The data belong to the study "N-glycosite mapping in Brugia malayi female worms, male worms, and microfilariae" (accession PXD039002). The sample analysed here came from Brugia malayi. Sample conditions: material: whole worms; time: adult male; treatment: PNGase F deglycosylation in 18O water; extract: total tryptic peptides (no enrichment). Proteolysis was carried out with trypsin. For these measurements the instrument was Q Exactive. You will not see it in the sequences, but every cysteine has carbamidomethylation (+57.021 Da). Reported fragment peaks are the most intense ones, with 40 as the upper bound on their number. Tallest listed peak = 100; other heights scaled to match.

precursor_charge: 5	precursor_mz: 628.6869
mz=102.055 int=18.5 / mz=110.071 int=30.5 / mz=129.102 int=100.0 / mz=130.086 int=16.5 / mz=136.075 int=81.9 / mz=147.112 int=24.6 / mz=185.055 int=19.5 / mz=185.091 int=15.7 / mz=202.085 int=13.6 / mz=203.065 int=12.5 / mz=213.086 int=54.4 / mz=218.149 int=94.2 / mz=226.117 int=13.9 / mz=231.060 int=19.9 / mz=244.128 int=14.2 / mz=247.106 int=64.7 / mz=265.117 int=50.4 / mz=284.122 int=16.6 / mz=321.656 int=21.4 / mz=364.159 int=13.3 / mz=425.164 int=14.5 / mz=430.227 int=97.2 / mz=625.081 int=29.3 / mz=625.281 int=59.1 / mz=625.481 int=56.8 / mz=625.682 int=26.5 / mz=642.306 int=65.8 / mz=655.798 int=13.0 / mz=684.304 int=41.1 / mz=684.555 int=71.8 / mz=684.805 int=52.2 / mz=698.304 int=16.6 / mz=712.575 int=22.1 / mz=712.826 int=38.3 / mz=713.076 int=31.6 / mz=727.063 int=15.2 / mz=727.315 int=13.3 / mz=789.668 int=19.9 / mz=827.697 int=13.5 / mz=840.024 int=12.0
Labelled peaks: 147.112 y1 +K, 218.149 y2 +A, 430.227 y4 +PD, 642.306 y6 +PD, 321.656 y6²⁺, 129.102 y1-H2O, 130.086 y1-NH3, 102.055 a1, 265.117 a2, 625.081 precursor-H2O⁵⁺, 625.281 precursor-NH3⁵⁺, 185.091 internal-PD-CO, 203.065 internal-DD-CO, 213.086 internal-PD, 231.060 internal-DD, 244.128 internal-DK, 284.122 internal-PDA, 364.159 internal-PEH, 425.164 internal-PDPD, 110.071 immonium H, 136.075 immonium Y, 625.481 precursor-NH3⁵⁺ 13C, 625.682 precursor-NH3⁵⁺ 13C2
Assignment: EYIDDEDDKKPEDWDKPEHIPDPDAK
How sure: weak, 60%
Close rivals: something else (weak, 40%)
Neutral mass: 3138.398 Da